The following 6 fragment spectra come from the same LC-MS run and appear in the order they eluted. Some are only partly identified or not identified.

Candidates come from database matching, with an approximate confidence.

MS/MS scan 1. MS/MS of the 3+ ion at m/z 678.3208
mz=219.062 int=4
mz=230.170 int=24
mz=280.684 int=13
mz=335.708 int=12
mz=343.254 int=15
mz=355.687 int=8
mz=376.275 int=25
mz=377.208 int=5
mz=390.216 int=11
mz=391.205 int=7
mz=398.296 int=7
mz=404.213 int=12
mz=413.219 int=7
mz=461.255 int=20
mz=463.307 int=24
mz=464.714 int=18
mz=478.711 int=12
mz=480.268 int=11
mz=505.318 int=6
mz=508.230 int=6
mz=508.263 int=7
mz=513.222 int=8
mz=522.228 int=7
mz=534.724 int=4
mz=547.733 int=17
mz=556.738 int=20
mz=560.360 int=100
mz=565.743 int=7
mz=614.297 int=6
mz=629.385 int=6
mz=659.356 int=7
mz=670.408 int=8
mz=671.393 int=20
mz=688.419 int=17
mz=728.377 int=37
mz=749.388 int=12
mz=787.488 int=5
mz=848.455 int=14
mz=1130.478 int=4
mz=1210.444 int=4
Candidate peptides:
1. [TMT6plex]-GSSPTS[Phospho]PC[Methylthio]SSVQPSK[TMT6plex] (fairly confident)
Mods: a TMT 6/10/11-plex tag on the N-terminus, phosphorylation on S6, methylthio (MMTS) blocking on C8 and a TMT 6/10/11-plex tag on K15
Matched intensity: 56%
Protein's organism: Mus musculus
Fragment assignments:
230.170,tag ion
280.684,y3 2+
335.708,y4-H2O 2+
376.275,y1
461.255,b3
463.307,y2
560.360,y3
659.356,b5
670.408,y4-H2O
671.393,y4-NH3
688.419,y4
728.377,b6-H3PO4
787.488,y5

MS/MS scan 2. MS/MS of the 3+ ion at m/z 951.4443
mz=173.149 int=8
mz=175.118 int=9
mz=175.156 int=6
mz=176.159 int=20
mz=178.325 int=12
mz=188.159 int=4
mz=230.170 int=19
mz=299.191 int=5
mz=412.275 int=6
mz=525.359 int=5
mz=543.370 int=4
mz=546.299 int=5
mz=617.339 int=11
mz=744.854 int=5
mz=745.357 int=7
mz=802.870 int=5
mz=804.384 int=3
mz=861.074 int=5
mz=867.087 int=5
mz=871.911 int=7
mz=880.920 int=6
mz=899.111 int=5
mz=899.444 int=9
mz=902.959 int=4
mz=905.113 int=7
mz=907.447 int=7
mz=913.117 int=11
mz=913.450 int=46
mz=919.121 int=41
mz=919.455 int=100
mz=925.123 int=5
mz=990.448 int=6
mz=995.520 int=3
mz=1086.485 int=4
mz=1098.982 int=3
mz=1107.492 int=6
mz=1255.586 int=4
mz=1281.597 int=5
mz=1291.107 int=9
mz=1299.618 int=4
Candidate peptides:
1. [TMT6plex]-S[Phospho]LLPEEDRDNVREGEEENLGSR (fairly confident)
Mods: a TMT 6/10/11-plex tag on the N-terminus and phosphorylation on S1
Matched intensity: 17%
Protein's organism: Mus musculus
Fragment assignments:
175.118,y1
230.170,tag ion
412.275,b2-H3PO4
525.359,b3-H3PO4
546.299,y5
744.854,y13 2+
745.357,y13 2+ 13C
804.384,y7
871.911,y15-NH3 2+
990.448,y9
995.520,b7-H3PO4

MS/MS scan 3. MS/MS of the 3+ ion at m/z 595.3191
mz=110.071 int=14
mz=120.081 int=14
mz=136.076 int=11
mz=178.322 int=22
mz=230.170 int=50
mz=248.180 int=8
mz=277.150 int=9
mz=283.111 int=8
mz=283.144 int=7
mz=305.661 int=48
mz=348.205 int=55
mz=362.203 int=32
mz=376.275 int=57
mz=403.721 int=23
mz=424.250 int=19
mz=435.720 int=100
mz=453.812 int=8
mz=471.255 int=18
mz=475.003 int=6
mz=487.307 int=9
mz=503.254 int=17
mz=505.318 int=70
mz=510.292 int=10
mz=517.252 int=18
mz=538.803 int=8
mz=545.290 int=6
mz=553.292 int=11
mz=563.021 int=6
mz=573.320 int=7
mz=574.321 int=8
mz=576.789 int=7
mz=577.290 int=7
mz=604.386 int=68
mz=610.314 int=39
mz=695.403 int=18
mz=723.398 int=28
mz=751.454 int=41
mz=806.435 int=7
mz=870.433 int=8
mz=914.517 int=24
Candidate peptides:
1. [TMT6plex]-GHEGIM[Oxidation]YFVEK[TMT6plex] (confident)
Mods: a TMT 6/10/11-plex tag on the N-terminus, oxidation on M6 and a TMT 6/10/11-plex tag on K11
Matched intensity: 75%
Protein's organism: Mus musculus
Fragment assignments:
110.071,imm H
120.081,imm F
136.076,imm Y
230.170,tag ion
277.150,b3 2+
305.661,b4 2+
362.203,b5 2+
376.275,y1
424.250,b2
435.720,b6 2+
487.307,y2-H2O
505.318,y2
517.252,b7 2+
553.292,b3
604.386,y3
610.314,b4
695.403,a5
723.398,b5
751.454,y4
806.435,b6-CH4SO
870.433,b6
914.517,y5

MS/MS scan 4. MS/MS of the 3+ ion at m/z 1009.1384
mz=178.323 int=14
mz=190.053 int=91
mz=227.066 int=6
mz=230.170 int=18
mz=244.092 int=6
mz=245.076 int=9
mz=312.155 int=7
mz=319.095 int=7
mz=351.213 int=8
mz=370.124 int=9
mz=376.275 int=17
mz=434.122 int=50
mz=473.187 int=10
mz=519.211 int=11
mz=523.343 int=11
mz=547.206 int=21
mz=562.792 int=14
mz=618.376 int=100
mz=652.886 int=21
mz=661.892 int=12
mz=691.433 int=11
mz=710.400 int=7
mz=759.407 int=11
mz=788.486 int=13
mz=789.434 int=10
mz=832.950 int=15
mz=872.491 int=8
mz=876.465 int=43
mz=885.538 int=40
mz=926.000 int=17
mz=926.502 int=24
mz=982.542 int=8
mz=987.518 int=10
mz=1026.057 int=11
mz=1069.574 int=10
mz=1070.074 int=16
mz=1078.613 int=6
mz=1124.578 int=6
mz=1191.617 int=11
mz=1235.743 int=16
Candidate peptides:
1. [Acetyl]-M[Oxidation]EDIDQSSLVSSSADS[Phospho]PPRPPPAFK[TMT6plex] (fairly confident)
Mods: acetylation on the N-terminus, oxidation on M1, phosphorylation on S16 and a TMT 6/10/11-plex tag on K25
Matched intensity: 87%
Protein's organism: Mus musculus
Fragment assignments:
190.053,b1
227.066,int(ED-H2O)
230.170,tag ion
244.092,int(DQ)
245.076,int(ED)
319.095,b2
351.213,int(PPR)
370.124,b3-CH4SO
376.275,y1
434.122,b3
473.187,int(EDID)
519.211,a4
523.343,y2
547.206,b4
618.376,y9 2+
652.886,y10-H3PO4 2+
691.433,y4
710.400,y11-H3PO4 2+
788.486,y5
789.434,y13-H3PO4 2+
832.950,y14-H3PO4 2+
876.465,y15-H3PO4 2+
885.538,y6
926.000,y16-H3PO4 2+
926.502,y16-H3PO4 2+ 13C
982.542,y17-H3PO4 2+
1026.057,y18-H3PO4 2+
1069.574,y19-H3PO4 2+
1070.074,y19-H3PO4 2+ 13C
1235.743,y9

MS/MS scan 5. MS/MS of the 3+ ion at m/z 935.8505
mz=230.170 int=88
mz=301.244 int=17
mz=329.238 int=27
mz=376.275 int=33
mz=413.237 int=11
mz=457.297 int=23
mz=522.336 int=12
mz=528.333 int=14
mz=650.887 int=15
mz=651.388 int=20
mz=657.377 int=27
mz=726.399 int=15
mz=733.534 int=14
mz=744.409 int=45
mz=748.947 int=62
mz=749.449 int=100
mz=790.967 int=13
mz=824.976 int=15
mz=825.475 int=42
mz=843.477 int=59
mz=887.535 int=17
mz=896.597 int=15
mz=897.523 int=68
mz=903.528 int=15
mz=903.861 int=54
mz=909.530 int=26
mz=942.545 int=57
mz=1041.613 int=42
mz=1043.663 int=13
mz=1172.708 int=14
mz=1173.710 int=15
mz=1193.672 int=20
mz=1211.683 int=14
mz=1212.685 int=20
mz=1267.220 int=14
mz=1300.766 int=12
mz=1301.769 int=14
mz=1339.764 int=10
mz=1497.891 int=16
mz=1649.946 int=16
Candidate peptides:
1. [TMT6plex]-VQAESVVVST[Phospho]PVQEFYK[TMT6plex]K[TMT6plex] (leaning)
2. [TMT6plex]-VQAESVVVS[Phospho]TPVQEFYK[TMT6plex]K[TMT6plex] (doubtful)
Positional isomers that this scan does not fully resolve.
Protein's organism: Mus musculus
Fragment assignments under the best match:
230.170,tag ion
301.244,a1
329.238,b1
376.275,y1
457.297,b2
522.336,y4 2+
528.333,b3
650.887,y6 2+
651.388,y6 2+ 13C
657.377,b4
726.399,b5-H2O
733.534,y2
744.409,b5
748.947,y8 2+
749.449,y8 2+ 13C
843.477,b6
896.597,y3
942.545,b7
1041.613,b8
1043.663,y4
1172.708,y5
1173.710,y5 13C
1211.683,b10-H3PO4
1212.685,b10-H3PO4 13C
1300.766,y6
1301.769,y6 13C

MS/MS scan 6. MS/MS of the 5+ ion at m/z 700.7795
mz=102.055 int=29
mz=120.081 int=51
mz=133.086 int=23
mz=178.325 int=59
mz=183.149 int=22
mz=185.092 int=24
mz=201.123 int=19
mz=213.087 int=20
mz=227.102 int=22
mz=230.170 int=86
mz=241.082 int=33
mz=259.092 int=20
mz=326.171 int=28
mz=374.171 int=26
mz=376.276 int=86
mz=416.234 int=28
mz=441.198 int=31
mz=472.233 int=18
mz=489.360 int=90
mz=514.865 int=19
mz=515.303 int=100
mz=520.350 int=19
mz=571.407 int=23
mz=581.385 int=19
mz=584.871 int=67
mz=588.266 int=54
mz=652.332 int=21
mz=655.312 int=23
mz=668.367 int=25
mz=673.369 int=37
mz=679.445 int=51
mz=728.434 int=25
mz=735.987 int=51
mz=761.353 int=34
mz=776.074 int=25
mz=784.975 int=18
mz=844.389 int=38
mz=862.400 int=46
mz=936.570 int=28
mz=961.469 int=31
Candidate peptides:
1. [TMT6plex]-GEVPC[Methylthio]TVTTASPLDDAVLSELK[TMT6plex]T[Phospho]VLK[TMT6plex] (fairly confident)
Mods: a TMT 6/10/11-plex tag on the N-terminus, methylthio (MMTS) blocking on C5, a TMT 6/10/11-plex tag on K22, phosphorylation on T23 and a TMT 6/10/11-plex tag on K26
Matched intensity: 58%
Protein's organism: Mus musculus
Fragment assignments:
102.055,imm E
185.092,int(SP)
201.123,int(TV)
230.170,tag ion
326.171,int(EVP)
376.276,y1
416.234,b2
441.198,int(PLDD)
489.360,y2
514.865,y5-H3PO4 2+
515.303,b3
571.407,y3-NH3
679.445,y8-H3PO4 2+
728.434,y8 2+
735.987,y9-H3PO4 2+
761.353,b5
784.975,y9 2+
844.389,b6-H2O
862.400,b6
961.469,b7

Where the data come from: The sample was sourced from Mus musculus. The study asks how the natural compound Corylin delays aging in mice, using proteome, phosphoproteome and lysine acetylome profiling of quadriceps, kidney and liver from male and female mice. Young, aged, and aged Corylin-treated mice are compared, with samples multiplexed by TMT 10-plex labeling alongside a pooled reference channel. These runs are the phosphoproteome part. The digest was prepared with trypsin. Spectrometer: Orbitrap Fusion Lumos.